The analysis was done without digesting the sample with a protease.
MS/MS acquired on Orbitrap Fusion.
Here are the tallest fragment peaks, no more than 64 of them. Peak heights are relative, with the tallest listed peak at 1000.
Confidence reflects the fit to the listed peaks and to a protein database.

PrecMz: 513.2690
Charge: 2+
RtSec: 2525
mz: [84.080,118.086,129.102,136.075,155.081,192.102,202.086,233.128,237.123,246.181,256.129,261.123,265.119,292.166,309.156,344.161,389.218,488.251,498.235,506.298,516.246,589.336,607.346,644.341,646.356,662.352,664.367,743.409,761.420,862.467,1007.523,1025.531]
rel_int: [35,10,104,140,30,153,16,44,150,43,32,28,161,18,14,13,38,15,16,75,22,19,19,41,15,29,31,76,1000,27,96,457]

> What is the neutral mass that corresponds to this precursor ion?
Using (m/z − 1.00728) × 2, the mass is 1024.523 Da.

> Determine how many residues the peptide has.
The peptide has 9 residues.

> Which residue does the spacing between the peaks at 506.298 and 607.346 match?
Difference 101.048, in line with threonine (T) (residue mass 101.048).

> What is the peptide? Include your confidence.
YTPGTPYKV
P(correct): 99%

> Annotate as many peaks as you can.
84.080,immonium K-NH3
118.086,y1
136.075,immonium Y
155.081,int(PG)
233.128,int(PY-CO)
237.123,a2
246.181,y2
256.129,int(TPG)
261.123,int(PY)
265.119,b2
292.166,int(YK)
344.161,b3-H2O
389.218,int(PYK)
506.298,y4
516.246,int(PGTPY)
589.336,y5-H2O
607.346,y5
644.341,int(PGTPYK)
646.356,y6-H2O
664.367,y6
743.409,y7-H2O
761.420,y7
862.467,y8
1025.531,prec

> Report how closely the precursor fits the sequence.
The m/z calculates to 513.2687, so the error is +0.5 ppm.

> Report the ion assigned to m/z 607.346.
m/z 607.346 represents y5, namely the last 5 residues (TPYKV), charge 1+.